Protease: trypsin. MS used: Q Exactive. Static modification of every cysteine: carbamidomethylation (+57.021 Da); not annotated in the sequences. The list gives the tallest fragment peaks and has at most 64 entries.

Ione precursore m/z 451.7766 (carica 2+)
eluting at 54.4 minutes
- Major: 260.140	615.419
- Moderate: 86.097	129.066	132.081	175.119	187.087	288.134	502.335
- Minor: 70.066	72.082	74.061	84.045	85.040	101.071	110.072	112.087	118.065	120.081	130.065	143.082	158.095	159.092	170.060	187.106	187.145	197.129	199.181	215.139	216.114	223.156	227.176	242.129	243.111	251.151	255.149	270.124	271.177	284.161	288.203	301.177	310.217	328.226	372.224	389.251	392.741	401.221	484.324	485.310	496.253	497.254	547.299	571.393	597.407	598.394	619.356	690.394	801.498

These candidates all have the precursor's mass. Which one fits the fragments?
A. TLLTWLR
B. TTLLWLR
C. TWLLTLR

Candidate C. Totals of matched b and y ions: 5 for A, 3 for B and 8 for C.

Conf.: firm
Fragment assignments: 615.42 = y5+ | 260.14 = a2+ | 288.13 = b2+ | 502.34 = y4+ | 86.10 = imm L/I | 175.12 = y1+ | 389.25 = y3+ | 74.06 = a1+ | 159.09 = imm W | 372.22 = y3-NH3+ | 215.14 = internal-LT | 271.18 = y2-NH3+ | 392.74 = y6-NH3++ | 270.12 = b2-H2O+ | 328.23 = internal-LLT | 401.22 = b3+ | 598.39 = y5-NH3+ | 288.20 = y2+ | 158.10 = y1-NH3+ | 227.18 = internal-LL | 199.18 = internal-LL-CO | 484.32 = y4-H2O+ | 187.15 = internal-LT-CO | 801.50 = y6+ | 597.41 = y5-H2O+ | 112.09 = imm R-NH3 | 485.31 = y4-NH3+ | 197.13 = internal-LT-H2O